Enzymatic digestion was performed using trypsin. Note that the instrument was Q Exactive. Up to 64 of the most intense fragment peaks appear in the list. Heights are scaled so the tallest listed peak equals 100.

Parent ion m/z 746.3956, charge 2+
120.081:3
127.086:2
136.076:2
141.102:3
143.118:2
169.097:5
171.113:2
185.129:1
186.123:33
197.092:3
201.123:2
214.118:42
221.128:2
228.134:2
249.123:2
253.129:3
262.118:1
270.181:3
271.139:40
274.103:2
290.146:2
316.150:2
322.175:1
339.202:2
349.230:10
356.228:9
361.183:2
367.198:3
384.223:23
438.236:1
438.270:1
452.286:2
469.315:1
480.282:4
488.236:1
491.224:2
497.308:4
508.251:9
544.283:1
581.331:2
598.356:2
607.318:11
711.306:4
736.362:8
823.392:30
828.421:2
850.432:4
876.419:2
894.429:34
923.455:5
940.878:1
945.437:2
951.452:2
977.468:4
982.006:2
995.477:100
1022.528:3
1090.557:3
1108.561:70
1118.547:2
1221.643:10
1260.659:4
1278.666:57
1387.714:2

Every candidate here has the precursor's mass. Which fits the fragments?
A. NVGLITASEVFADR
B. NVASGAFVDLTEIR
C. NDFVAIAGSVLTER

(A)

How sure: almost certain
Peaks accounted for:
- y2, 290.146
- y3, 361.183
- y4, 508.251
- y5, 607.318
- y6, 736.362
- y7, 823.392
- y8, 894.429
- y9, 995.477
- y10, 1108.561
- y11, 1221.643
- y12, 1278.666
- b2, 214.118
- b3, 271.139
- b4, 384.223
- b5, 497.308
- b6, 598.356
- y4-NH3, 491.224
- y8-H2O, 876.419
- y9-H2O, 977.468
- y10-H2O, 1090.557
- y12-H2O, 1260.659
- b2-NH3, 197.092
- b3-H2O, 253.129
- b4-NH3, 367.198
- b5-NH3, 480.282
- b6-NH3, 581.331
- a2, 186.123
- a4, 356.228
- a5, 469.315
- int GL-CO, 143.118
- int GL, 171.113
- int VGL, 270.181
- int SEV, 316.150
- immonium F, 120.081